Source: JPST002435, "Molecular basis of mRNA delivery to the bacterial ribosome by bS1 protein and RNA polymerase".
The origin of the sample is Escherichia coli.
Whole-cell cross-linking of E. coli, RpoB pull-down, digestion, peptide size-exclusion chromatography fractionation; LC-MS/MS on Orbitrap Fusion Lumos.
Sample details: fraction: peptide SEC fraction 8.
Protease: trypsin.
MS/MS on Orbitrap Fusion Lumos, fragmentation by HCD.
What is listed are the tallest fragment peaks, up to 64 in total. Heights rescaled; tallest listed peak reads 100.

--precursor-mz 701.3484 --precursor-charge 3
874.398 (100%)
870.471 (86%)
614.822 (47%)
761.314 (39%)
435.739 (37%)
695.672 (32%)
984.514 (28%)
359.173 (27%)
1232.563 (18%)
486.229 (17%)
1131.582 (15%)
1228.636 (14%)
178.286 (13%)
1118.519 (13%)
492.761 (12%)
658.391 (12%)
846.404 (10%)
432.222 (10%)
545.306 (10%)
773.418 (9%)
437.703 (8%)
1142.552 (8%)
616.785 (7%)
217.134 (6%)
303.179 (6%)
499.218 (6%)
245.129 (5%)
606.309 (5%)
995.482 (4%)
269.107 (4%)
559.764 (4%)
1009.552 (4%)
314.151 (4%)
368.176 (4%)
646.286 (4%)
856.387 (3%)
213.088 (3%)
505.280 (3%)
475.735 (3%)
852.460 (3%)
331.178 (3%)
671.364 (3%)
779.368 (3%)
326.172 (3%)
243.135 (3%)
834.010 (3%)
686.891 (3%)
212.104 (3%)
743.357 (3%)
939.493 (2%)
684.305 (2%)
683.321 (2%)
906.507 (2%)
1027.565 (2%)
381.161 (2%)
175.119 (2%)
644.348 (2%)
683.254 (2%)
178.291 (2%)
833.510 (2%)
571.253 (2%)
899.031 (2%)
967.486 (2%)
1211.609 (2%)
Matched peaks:
b7	874.398
y7	870.471
y10++	614.822
b6	761.314
y7++	435.739
precursor-NH3+++	695.672
y8	984.514
PFN internal	359.173
b10	1232.563
b8++	486.229
y9	1131.582
y10	1228.636
b9	1118.519
y8++	492.761
y5	658.391
a7	846.404
y3	432.222
y4	545.306
y6	773.418
b7++	437.703
b10++	616.785
PF-CO internal	217.134
y2	303.179
b4	499.218
PF internal	245.129
y10-NH3++	606.309
b2	269.107
b9++	559.764
b3	368.176
b5	646.286
b7-H2O	856.387
PD internal	213.088
y7-H2O	852.460
y11++	671.364
b13++	779.368
DLP internal	326.172
LE internal	243.135
NP internal	212.104
b6++	381.161
y1	175.119
PFNPD internal	571.253
y8-NH3	967.486
y10-NH3	1211.609
ID: HMVMFDLPFNPDLLEQR [confident]
PTMs: none
Chemical formula: C95H144N24O26S2
Intensity explained: 90%
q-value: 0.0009
Organism: Escherichia coli
Neutral mass: 2101.023 Da